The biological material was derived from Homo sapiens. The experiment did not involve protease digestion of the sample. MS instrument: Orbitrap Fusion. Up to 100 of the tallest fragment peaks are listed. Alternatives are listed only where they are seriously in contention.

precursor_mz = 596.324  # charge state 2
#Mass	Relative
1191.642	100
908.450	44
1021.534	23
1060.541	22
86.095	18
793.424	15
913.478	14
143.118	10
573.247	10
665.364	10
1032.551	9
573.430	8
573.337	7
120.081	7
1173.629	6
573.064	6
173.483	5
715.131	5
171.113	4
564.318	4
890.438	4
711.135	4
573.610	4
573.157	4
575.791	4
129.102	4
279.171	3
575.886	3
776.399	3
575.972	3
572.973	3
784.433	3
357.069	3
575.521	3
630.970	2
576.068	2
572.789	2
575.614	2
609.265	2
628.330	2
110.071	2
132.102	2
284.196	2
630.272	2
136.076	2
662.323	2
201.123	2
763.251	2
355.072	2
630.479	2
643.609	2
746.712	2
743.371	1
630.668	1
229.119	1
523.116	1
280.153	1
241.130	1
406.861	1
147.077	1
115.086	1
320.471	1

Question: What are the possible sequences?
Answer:
- GLIDQTREFL (0.99)

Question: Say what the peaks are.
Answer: y1 = 132.102; y2 = 279.171; y4 = 564.318; y5 = 665.364; y6 = 793.424; y7 = 908.450; y8 = 1021.534; b2 = 171.113; b3 = 284.196; b6 = 628.330; b7 = 784.433; b8 = 913.478; b9 = 1060.541; y6-NH3 = 776.399; y7-H2O = 890.438; a2 = 143.118; a9 = 1032.551; precursor = 1191.642; ID-CO internal = 201.123; ID internal = 229.119; immonium L/I = 86.095; immonium F = 120.081

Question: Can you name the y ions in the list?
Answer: y1, y2, y4, y5, y6, y7 and y8.

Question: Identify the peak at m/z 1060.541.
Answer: The ion b9 gives the peak at m/z 1060.541; it corresponds to the first 9 residues (GLIDQTREF), charge 1+.